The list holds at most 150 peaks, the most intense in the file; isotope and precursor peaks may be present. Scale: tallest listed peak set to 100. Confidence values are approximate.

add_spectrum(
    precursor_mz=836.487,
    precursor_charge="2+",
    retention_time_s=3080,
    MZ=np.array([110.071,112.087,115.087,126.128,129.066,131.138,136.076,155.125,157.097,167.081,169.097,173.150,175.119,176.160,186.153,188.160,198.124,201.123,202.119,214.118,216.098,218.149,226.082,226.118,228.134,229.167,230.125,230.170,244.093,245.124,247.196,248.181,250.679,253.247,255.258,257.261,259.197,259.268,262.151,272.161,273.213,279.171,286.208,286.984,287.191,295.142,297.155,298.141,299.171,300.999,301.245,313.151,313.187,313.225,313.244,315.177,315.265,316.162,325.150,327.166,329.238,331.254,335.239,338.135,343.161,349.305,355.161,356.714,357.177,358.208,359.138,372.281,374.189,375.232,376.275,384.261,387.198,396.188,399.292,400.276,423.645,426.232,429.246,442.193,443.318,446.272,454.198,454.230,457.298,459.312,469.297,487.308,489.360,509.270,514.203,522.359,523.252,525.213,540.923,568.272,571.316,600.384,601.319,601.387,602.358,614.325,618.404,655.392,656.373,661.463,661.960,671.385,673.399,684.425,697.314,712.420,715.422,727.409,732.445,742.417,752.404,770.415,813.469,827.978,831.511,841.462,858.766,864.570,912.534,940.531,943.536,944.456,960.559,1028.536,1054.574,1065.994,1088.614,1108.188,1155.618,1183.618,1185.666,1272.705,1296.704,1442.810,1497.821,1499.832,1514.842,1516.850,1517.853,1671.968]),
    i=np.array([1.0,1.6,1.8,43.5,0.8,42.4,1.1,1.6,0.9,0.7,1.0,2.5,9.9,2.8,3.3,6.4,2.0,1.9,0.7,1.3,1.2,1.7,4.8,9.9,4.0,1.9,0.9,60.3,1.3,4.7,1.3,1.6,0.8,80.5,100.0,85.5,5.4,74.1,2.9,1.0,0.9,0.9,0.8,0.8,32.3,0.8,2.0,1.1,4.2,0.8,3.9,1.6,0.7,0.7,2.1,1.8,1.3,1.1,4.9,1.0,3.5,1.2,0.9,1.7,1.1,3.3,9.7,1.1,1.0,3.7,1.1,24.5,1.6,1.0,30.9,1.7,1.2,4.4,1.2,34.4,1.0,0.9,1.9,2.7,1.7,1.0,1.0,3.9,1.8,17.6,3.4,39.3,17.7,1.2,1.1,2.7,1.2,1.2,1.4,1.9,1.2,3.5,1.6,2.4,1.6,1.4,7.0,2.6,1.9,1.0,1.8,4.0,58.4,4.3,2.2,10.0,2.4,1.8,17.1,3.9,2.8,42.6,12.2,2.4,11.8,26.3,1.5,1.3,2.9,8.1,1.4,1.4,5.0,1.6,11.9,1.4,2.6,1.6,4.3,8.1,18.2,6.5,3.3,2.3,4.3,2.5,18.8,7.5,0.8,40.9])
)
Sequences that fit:
1. [+229.1629]-GLSPQEVNELK[+229.1629] 0.99
Modifications: a TMT 6/10/11-plex tag on the N-terminus and a TMT 6/10/11-plex tag on K11
Theoretical neutral mass: 1670.9609 Da
Bond coverage: 10 of 10
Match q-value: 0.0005
Protein: Cupin type-1 domain-containing protein (KIW84_032049, A0A9D4XTC5)
Protein positions: 533-543
Organism: Pisum sativum
Measured neutral mass: 1670.959 Da
Specificity: one end was not made by the enzyme
Interpreted peaks: 126.128 tag reporter | 131.138 tag reporter | 230.170 whole tag | 259.197 a1 | 287.191 b1 | 295.142 int(SPQ-H2O) | 313.151 int(SPQ) | 325.150 int(EVN-H2O) | 343.161 int(EVN) | 355.161 int(PQE) | 357.177 int(QEV) | 372.281 a2 | 376.275 y1 | 400.276 b2 | 426.232 int(LSPQ) | 442.193 int(SPQE) | 454.230 int(PQEV) | 459.312 a3 | 469.297 b3-H2O | 487.308 b3 | 489.360 y2 | 568.272 int(PQEVN) | 618.404 y3 | 684.425 a5 | 697.314 int(PQEVNE) | 712.420 b5 | 715.422 y4-NH3 | 732.445 y4 | 813.469 a6 | 827.978 precursor-NH3²⁺ | 831.511 y5 | 841.462 b6 | 912.534 a7 | 940.531 b7 | 943.536 y6-NH3 | 960.559 y6 | 1054.574 b8 | 1088.614 y7 | 1155.618 a9 | 1183.618 b9 | 1185.666 y8 | 1272.705 y9 | 1296.704 b10 | 1671.968 precursor

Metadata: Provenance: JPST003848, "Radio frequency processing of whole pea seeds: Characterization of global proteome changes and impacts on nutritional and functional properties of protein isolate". The specimen is from Lathyrus oleraceus subsp. oleraceus. Sample conditions: material: seed protein isolate. Enzyme: trypsin. The spectra were recorded on Q Exactive.